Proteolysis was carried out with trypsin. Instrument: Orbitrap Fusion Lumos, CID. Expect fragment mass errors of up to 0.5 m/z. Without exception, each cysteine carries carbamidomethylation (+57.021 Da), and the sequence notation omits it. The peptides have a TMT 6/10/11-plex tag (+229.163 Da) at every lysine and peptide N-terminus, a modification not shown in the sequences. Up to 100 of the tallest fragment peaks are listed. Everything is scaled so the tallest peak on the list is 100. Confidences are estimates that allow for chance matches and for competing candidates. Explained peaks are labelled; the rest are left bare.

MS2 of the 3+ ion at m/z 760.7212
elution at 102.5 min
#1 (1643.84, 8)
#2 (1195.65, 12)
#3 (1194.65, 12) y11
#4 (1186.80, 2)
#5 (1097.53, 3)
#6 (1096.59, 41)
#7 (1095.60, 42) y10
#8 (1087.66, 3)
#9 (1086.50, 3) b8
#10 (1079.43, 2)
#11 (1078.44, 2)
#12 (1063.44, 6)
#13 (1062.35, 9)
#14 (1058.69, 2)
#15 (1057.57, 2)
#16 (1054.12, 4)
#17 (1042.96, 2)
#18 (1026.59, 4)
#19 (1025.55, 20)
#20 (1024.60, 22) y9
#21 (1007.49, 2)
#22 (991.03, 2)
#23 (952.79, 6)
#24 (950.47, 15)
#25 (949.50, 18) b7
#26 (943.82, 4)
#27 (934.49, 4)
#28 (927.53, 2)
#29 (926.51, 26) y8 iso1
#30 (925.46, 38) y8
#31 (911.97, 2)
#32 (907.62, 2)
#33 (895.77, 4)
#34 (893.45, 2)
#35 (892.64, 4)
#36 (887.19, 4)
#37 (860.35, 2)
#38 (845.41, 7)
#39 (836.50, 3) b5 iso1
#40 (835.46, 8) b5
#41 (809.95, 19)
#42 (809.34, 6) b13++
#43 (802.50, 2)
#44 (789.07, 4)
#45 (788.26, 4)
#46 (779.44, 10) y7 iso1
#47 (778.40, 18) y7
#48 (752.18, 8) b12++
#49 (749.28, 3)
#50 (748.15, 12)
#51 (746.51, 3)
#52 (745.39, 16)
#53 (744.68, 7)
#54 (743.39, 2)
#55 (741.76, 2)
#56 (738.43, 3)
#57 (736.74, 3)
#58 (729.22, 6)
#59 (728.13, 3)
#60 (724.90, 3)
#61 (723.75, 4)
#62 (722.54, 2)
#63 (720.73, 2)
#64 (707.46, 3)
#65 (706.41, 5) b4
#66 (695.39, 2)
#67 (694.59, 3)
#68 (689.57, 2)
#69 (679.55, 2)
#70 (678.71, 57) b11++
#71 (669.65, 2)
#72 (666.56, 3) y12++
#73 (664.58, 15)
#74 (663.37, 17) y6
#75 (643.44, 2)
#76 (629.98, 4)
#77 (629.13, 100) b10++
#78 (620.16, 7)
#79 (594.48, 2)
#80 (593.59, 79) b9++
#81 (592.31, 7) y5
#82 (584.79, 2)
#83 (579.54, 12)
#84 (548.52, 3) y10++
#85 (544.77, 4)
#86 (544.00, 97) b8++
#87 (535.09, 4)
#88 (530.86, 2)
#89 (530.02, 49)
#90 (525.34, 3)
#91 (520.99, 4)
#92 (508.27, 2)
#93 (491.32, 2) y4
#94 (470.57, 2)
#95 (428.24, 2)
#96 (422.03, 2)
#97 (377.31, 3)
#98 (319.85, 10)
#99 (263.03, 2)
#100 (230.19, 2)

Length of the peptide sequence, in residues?
The peptide has 19 residues.

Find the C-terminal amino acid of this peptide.
The residue is arginine (R).

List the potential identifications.
FLSEEGGHVAVFDATNTTR
Est. probability: 99%

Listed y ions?
y4, y5, y6, y7, y8, y9, y10, y11 and y12.